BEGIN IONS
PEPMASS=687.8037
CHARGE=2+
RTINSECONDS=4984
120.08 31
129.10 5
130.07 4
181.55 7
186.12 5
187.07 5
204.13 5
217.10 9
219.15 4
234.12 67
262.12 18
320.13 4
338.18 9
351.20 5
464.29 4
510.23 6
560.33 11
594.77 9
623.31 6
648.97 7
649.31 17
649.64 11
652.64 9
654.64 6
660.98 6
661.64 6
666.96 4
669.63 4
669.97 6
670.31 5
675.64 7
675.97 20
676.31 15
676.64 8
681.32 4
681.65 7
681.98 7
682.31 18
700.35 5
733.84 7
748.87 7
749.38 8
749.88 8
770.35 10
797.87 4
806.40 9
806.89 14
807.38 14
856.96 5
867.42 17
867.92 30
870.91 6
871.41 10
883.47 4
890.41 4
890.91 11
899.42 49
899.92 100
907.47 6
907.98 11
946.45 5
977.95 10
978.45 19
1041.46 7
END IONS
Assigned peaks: y2 at 338.18, y4 at 510.23, y5 at 623.31, y6 at 770.35, y9 at 1041.46, y10²⁺ at 594.77, b2 at 187.07, imm(F) at 120.08
Interpretation: GEFGDVM(ox)LGDYR
How sure: 90%
Calculated mass: 1373.5922 Da
Error: +0.5 ppm
Matched intensity: 11%
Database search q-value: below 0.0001
Species: Mus musculus
Neutral mass: 1373.593 Da
Order not shown by the fragments: G1-E2, G4-V6, G9-D10, Y11-R12

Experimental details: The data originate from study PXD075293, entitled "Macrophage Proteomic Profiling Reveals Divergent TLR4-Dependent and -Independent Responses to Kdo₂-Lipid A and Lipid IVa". The sample comes from Mus musculus. The digesting enzyme was trypsin. The mass spectrometer used was LTQ Orbitrap Elite, with HCD as the fragmentation method.